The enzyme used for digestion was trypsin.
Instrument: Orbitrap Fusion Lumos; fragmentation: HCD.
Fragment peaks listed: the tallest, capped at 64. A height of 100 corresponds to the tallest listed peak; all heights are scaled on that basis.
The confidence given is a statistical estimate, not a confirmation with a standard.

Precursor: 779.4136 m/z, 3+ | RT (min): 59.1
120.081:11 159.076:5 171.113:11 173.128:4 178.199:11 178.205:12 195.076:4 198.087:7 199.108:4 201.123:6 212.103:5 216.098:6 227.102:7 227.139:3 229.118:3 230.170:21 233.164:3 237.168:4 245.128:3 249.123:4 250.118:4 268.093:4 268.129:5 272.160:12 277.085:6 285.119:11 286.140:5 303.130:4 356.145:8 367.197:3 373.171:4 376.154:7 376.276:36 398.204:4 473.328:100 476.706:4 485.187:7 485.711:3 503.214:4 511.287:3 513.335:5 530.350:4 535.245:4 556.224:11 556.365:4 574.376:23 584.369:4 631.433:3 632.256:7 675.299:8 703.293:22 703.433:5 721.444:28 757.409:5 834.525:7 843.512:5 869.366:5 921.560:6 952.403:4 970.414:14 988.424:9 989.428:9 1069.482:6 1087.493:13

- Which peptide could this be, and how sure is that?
  FPEEEAPSTVLSQSLFTPK[+229.1629] (99%)

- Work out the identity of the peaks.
  y2 (473.328), y1 (376.276), y4 (721.444), y3 (574.376), b6 (703.293), intact tag (230.170), b9-H2O (970.414), b10 (1087.493), int. TP-CO (171.113), int. PEEEA (556.224), immonium F (120.081), int. SQS-H2O (285.119), b9 M+1 (989.428), b9 (988.424), int. PEE (356.145), a6 (675.299), b5 (632.256), int. SQ-H2O (198.087), int. PEEE (485.187), int. PE (227.102), y5 (834.525), b10-H2O (1069.482), y6 (921.560), int. SQ (216.098), int. TV (201.123), int. PST (286.140), b8-H2O (869.366), int. PST-H2O (268.129), y4-H2O (703.433), b4 (503.214), int. TP (199.108), y2 2+ (237.168), int. TV-CO (173.128), int. SQS (303.130), y3-H2O (556.365), int. FT (249.123), b2 (245.128)

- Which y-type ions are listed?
  y1, y2, y3, y4, y5 and y6.

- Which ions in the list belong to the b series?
  b2, b4, b5, b6, b9 and b10.